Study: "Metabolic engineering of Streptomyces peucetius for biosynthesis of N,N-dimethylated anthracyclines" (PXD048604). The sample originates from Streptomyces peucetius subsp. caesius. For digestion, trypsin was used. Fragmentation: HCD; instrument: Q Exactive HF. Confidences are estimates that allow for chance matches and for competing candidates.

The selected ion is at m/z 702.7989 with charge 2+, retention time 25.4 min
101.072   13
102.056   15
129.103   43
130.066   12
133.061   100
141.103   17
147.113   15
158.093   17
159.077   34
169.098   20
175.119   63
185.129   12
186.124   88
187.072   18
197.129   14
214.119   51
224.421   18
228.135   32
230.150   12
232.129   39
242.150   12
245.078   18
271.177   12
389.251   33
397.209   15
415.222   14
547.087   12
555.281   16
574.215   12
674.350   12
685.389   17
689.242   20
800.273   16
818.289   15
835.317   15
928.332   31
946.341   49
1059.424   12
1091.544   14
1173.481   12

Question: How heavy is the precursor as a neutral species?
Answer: 1403.583 Da, calculated as (m/z − 1.00728) × 2.

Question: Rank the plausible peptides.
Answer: TGEGGGDDEQINVN [99%]

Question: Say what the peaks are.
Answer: 101.072 = imm Q, 102.056 = imm E, 133.061 = y1, 159.077 = b2, 214.119 = y2-H2O, 232.129 = y2, 574.215 = b7, 689.242 = b8, 800.273 = b9-H2O, 818.289 = b9, 928.332 = b10-H2O, 946.341 = b10, 1059.424 = b11, 1173.481 = b12

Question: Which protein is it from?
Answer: TerD family protein (OGH68_16525, A0ABY6IAE5), residues 81 to 94.

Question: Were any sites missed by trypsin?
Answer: No.

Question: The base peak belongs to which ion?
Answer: Ion y1 is the peak at m/z 133.061: the last residue (N), charge 1+.

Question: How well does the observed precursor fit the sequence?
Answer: Theory gives m/z 702.7973; the error is then +2.3 ppm.